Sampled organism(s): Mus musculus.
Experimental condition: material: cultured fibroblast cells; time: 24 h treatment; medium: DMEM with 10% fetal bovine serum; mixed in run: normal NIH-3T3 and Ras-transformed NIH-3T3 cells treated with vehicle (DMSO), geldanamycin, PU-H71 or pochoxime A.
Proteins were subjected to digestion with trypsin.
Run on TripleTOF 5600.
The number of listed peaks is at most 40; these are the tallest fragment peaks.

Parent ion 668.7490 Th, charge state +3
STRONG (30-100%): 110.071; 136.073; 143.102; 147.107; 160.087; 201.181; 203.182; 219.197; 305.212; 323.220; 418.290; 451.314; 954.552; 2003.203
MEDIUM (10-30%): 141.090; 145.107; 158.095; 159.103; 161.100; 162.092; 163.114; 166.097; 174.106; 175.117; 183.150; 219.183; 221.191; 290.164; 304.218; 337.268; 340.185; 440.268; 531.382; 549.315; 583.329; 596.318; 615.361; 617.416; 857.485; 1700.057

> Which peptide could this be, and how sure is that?
[iTRAQ8plex]-ILSK[iTRAQ8plex]PIEVQVGGR - 99%

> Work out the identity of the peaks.
y1-NH3	158.095
y1	175.117
whole tag	305.212
b1	418.290
b2	531.382
y6	615.361
y8	857.485
y9	954.552

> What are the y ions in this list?
y1, y6, y8 and y9.